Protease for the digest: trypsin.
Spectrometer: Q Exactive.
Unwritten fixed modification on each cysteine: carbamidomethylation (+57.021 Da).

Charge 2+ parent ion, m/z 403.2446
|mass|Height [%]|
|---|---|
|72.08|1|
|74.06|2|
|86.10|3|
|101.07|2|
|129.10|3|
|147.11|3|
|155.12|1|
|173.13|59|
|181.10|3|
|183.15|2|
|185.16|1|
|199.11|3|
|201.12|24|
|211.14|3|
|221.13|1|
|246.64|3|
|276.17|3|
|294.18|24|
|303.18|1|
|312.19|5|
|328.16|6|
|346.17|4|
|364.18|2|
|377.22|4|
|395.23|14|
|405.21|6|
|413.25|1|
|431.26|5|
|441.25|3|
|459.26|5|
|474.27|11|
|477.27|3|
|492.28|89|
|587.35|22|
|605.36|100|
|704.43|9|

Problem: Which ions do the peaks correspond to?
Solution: 72.08 (imm V) | 74.06 (a1) | 86.10 (imm L/I) | 129.10 (y1-H2O) | 147.11 (y1) | 173.13 (a2) | 181.10 (internal PT-H2O) | 183.15 (internal LP-CO) | 199.11 (internal PT) | 201.12 (b2) | 211.14 (internal LP) | 246.64 (y4++) | 276.17 (y2-H2O) | 294.18 (y2) | 303.18 (y5++) | 312.19 (internal LPT) | 328.16 (internal PTF-H2O) | 346.17 (internal PTF) | 377.22 (y3-H2O) | 395.23 (y3) | 459.26 (internal LPTF) | 474.27 (y4-H2O) | 492.28 (y4) | 587.35 (y5-H2O) | 605.36 (y5) | 704.43 (y6)

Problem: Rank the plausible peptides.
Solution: TVLPTFK
Assignment confidence: 99%
Other candidates: -

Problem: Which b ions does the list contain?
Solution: b2.

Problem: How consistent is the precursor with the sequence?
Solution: By calculation the m/z is 403.2445, which means an error of +0.1 ppm.

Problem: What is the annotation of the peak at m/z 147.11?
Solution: m/z 147.11 is assigned as y1, that is, the last residue (K), charge 1+.

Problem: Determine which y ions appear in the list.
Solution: y1, y2, y3, y4, y5 and y6.